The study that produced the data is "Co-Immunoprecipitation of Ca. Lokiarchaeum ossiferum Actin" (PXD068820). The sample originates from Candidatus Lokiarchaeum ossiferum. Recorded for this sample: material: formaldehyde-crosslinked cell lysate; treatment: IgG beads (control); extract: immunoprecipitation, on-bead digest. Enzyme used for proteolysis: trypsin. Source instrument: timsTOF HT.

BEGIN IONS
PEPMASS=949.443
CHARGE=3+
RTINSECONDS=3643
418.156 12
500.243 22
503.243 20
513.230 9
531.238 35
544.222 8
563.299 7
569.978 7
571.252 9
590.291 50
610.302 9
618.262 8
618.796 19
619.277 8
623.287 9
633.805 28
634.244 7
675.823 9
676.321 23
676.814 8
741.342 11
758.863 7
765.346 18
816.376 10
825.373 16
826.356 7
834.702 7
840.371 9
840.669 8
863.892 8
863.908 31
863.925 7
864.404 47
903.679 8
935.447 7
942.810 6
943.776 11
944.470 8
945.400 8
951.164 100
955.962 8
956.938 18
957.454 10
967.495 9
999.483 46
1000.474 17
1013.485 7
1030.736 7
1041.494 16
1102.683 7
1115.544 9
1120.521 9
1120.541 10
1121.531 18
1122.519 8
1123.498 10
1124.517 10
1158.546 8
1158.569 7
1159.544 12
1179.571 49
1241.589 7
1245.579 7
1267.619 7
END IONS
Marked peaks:
967.50  y8
1179.57  y10 +PD
590.29  y10^2+
633.81  y11^2+ +S
863.91  y15^2+
1041.49  y19^2+
1158.55  y21^2+ +SF
418.16  b5
531.24  b6 +I
618.26  b7 +S
765.35  b8 +F
935.45  b10 +GI
1120.52  b12 +GQ
675.82  y12-NH3^2+
1241.59  y23-H2O^2+
513.23  b6-H2O
503.24  a6
943.78  precursor-NH3^3+
864.40  y15^2+ 13C
Ranked matches:
- SGSDAISFGIGQPDFTSPDYMNDAIIK (90%)
Modifications: none; Molecular formula: C125H188N30O44S; From protein: Aromatic-amino-acid aminotransferase 2 (NEF87_002444, A0ABY6HUD6); Location: 26-52; Precursor neutral mass: 2845.307 Da; Residues the ladder does not order: S1-A5, G9-I10, G11-Q12, P13-T16, P18-D19, Y20-K27